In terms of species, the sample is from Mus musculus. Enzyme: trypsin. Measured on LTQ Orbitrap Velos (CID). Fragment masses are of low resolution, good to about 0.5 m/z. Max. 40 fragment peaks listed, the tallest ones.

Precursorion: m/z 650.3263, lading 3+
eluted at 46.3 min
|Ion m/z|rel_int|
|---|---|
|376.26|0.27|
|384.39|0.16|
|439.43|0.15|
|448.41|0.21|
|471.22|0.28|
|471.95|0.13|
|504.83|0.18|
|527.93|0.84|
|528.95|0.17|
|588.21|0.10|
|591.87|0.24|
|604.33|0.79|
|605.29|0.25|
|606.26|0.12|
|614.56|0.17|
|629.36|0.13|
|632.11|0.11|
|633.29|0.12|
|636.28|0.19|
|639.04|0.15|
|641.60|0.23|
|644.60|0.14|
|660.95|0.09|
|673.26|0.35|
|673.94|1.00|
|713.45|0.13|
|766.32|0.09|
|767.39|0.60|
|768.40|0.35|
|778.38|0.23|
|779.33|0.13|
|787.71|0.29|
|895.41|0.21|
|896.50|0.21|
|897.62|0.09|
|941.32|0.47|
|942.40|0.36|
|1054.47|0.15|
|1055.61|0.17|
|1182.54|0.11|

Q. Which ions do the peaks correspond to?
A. {"y(1)": 376.26, "y(2)": 604.33, "y(3)": 767.39, "y(3)^2+": 384.39, "y(4)": 895.41, "y(4)^2+": 448.41, "y(5)^2+": 504.83, "b(5)": 778.38, "b(6)": 941.32, "b(6)^2+": 471.22, "b(7)": 1054.47, "b(7)^2+": 527.93, "b(8)": 1182.54, "b(8)^2+": 591.87, "b(9)^2+": 673.26, "b(4)-H2O": 629.36, "precursor-H2O^3+": 644.60, "y(2) 13C": 605.29, "y(3) 13C": 768.40, "b(5) 13C": 779.33, "b(6) 13C": 942.40}

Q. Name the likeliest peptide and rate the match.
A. [+229.1629]-SQDSMYLQYC[+125.0477]K[+229.1629]
Estimated confidence: 99%
Alternatives: -

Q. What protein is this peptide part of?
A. Palmitoyltransferase ZDHHC6 (Zdhhc6, Q9CPV7), residues 92 to 102.

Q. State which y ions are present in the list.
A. y1, y2, y3, y4 and y5.

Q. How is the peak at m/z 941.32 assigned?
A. Ion: b(6). m/z: 941.32. Corresponds to the first 6 residues (SQDSMY), charge 1+.

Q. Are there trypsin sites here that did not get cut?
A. None.